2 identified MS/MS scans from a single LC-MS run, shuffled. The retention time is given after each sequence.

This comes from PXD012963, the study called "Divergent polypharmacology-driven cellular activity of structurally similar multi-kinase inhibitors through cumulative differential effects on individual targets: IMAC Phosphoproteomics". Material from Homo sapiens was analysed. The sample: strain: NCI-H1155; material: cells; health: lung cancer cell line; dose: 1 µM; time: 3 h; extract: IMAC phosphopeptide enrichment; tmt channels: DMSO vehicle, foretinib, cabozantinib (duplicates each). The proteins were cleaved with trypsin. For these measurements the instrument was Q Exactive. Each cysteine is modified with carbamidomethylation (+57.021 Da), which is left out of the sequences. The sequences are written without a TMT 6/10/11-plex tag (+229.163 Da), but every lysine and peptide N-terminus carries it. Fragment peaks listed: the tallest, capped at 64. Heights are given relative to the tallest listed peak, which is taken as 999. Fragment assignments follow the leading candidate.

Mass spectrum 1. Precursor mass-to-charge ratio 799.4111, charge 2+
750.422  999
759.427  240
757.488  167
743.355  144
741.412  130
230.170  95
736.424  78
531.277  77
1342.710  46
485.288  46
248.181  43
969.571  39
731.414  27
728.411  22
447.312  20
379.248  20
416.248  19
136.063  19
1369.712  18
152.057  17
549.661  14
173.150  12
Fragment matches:
p-H3PO4^2 750.422
y5 757.488
b4-H3PO4 743.355
cleaved tag 230.170
b2 531.277
y7-H3PO4^2 485.288
y7-H3PO4 969.571
y2 447.312
y5^2 379.248
b1 416.248
Putative peptide: WDET[Phospho]PGRAK
Match confidence: 99%
Other contenders: none close
Elution time: 25.4 minutes

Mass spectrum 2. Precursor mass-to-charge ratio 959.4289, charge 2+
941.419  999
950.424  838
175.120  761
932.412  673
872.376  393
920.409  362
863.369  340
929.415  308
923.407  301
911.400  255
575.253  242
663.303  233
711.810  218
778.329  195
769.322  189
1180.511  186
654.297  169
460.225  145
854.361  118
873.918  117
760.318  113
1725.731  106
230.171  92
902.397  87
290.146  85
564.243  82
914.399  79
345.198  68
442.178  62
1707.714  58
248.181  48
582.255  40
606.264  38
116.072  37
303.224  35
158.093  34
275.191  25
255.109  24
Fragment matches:
p-H2O^2 950.424
y1 175.120
b13^2 872.376
b13-H2O^2 863.369
b3 575.253
y11-H2O^2 663.303
y13-H2O^2 778.329
b9 1180.511
b2 460.225
b13-H2O 1725.731
cleaved tag 230.171
y2 290.146
y4-H2O 564.243
b1 345.198
y4 582.255
y1-NH3 158.093
Putative peptide: DDDYRGGGDRYEDR
Match confidence: 99%
Other contenders: none close
Elution time: 18.9 minutes